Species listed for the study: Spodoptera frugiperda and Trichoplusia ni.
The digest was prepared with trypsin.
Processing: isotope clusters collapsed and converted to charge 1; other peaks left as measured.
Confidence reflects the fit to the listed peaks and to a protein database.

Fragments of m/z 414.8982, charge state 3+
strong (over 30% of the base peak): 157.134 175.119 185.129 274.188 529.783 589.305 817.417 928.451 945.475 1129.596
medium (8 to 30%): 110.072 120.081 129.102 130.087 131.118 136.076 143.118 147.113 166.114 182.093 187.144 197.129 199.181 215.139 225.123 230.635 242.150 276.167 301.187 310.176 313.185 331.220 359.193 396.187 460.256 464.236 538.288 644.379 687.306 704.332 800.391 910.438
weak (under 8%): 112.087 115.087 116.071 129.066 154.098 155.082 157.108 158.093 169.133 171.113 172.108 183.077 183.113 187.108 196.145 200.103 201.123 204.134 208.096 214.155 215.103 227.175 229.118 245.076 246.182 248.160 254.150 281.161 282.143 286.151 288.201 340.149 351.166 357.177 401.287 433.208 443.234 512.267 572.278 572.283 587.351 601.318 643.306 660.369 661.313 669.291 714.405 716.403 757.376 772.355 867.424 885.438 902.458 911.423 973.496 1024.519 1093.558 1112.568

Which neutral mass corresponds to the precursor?
Take the m/z, subtract 1.00728, multiply what remains by 3, and you get 1241.673 Da.

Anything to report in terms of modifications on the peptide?
No, nothing to report.

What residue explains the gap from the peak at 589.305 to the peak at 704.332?
gap=115.027; residue=aspartate (D); residue mass=115.027

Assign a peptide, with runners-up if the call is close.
{"LALQLDEERR": "99%"}

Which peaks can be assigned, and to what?
imm. R-NH3	112.087
y1-H2O	157.108
a2	157.134
y1-NH3	158.093
y2²⁺	166.114
y1	175.119
b2	185.129
int(LD-CO)	201.123
int(LQ-CO)	214.155
int(LD)	229.118
y3²⁺	230.635
int(LQ)	242.150
int(DE)	245.076
y4-H2O²⁺	286.151
int(ALQ)	313.185
y2	331.220
int(QLD)	357.177
y3-NH3	443.234
y7-H2O²⁺	464.236
y8²⁺	529.783
y4-NH3	572.278
y4	589.305
y5-NH3	687.306
y5	704.332
y6-NH3	800.391
y6	817.417
y7-NH3	928.451
y7	945.475
y9-NH3	1112.568
y9	1129.596

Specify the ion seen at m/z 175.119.
Peak at m/z 175.119, assigned y1: the last residue (R), charge 1+.

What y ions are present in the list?
y1, y2, y3, y4, y5, y6, y7, y8 and y9.

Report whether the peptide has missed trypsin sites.
No cut occurred after R9, so the count is 1.